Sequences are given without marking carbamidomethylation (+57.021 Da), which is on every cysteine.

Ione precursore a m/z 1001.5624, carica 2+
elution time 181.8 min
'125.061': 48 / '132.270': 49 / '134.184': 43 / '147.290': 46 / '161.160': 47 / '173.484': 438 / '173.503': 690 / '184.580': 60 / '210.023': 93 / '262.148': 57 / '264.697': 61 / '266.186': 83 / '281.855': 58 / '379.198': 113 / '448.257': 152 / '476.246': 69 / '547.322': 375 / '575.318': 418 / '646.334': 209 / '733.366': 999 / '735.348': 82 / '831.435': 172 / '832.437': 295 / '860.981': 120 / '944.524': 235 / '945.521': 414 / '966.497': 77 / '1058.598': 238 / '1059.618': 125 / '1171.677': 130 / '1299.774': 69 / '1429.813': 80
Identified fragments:
262.148  y2 +SR
646.334  y6
733.366  y7 +S
832.437  y8 +V
945.521  y9 +L
1058.598  y10 +I
1171.677  y11 +I
860.981  y16^2
379.198  b4
476.246  b5 +P
575.318  b6 +V
831.435  b8 +QQ
944.524  b9 +I
448.257  a5
547.322  a6
Top candidate: [Gln->pyro-Glu]-QLGPPVQQIILVSPMGVSR
How sure: 99%
Elemental formula: C90H152N24O25S; Precursor mass error: +1.1 ppm; Bond coverage: 11 of 18; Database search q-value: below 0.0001; Organism: Mus musculus

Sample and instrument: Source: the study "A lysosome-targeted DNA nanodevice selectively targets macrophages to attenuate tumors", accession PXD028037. The analysed material came from Mus musculus. Digested with trypsin. Precursors were fragmented using HCD; instrument: Orbitrap Fusion Lumos.